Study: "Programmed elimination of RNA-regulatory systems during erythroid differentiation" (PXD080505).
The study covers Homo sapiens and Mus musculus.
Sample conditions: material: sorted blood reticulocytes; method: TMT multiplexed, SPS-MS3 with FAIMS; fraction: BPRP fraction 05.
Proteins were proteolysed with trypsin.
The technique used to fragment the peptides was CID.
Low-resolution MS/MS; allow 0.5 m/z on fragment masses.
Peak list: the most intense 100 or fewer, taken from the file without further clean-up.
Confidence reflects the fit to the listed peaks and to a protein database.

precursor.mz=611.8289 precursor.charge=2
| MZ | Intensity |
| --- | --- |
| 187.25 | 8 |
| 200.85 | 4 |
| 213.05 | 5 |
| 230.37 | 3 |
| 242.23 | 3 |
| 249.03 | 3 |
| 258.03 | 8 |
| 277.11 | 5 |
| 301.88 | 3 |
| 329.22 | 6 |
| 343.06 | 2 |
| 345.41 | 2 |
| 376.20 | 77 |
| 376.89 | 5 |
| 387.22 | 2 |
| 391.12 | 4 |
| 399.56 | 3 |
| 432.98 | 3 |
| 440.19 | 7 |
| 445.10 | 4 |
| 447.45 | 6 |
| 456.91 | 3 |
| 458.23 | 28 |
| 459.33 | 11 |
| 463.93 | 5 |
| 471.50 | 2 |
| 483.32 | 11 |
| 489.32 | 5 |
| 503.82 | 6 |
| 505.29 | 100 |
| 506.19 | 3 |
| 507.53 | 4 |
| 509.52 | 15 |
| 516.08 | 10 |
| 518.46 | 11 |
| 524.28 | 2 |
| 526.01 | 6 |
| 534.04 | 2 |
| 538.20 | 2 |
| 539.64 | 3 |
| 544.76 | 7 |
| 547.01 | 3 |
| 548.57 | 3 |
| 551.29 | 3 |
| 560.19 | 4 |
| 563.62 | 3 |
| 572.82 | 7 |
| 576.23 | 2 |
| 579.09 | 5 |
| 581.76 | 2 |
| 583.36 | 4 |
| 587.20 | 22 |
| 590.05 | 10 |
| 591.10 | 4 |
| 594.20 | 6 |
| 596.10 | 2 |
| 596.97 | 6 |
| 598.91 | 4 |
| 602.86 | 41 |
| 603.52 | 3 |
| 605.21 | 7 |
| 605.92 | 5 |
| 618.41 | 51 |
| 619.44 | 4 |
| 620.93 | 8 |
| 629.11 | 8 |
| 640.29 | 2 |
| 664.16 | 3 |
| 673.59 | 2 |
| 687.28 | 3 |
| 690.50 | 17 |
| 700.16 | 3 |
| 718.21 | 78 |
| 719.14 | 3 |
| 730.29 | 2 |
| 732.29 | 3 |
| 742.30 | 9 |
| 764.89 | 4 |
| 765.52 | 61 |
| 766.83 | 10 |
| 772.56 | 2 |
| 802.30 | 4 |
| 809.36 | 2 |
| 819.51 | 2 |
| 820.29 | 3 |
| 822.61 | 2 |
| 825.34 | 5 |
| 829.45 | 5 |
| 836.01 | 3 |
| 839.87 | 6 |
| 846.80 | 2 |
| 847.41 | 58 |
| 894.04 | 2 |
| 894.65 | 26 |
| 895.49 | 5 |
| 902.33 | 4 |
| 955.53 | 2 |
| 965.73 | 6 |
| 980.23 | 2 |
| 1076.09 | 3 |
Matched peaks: 505.29: y2; 718.21: b7; 376.20: y1; 765.52: y4; 847.41: b8; 618.41: y3; 602.86: prec-H2O++; 458.23: b5; 894.65: y5; 587.20: b6-H2O; 459.33: b5 isotope; 483.32: y6++; 258.03: b3; 440.19: b5-H2O; 605.21: b6; 329.22: b4; 829.45: b8-H2O; 895.49: y5 isotope; 619.44: y3 isotope; 719.14: b7 isotope; 506.19: y2 isotope
Candidates:
- DAAAEFLEK[TMT6plex] | 99%
Modifications: a TMT 6/10/11-plex tag on K9
Molecular formula: C52[13C]4H88N11[15N]O18
Calculated monoisotopic mass: 1221.6444 Da
Precursor error: -0.9 ppm
Intensity explained: 64%
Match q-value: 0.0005